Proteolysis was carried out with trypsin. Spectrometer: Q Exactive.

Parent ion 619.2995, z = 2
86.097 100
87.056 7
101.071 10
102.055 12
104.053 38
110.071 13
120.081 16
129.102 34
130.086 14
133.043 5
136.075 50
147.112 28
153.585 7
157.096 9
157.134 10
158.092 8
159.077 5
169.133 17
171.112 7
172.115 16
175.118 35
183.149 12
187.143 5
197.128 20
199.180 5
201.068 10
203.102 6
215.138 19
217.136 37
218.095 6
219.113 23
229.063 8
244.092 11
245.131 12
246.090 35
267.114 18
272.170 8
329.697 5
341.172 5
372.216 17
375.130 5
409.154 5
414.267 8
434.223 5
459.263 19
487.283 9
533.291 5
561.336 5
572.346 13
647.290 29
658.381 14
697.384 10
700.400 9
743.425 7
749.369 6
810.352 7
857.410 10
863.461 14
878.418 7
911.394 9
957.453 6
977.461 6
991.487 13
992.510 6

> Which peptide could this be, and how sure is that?
1) MNEYQIGGGLR | almost certain, 99%

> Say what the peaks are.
[(86.10, "L/I immonium"), (136.08, "Y immonium"), (104.05, "M immonium"), (246.09, "b2+"), (175.12, "y1+"), (459.26, "y5+"), (863.46, "y8+"), (572.35, "y6+"), (102.06, "E immonium"), (101.07, "Q immonium"), (700.40, "y7+"), (229.06, "b2-NH3+"), (158.09, "y1-NH3+"), (87.06, "N immonium"), (218.10, "a2+"), (992.51, "y9+"), (375.13, "b3+")]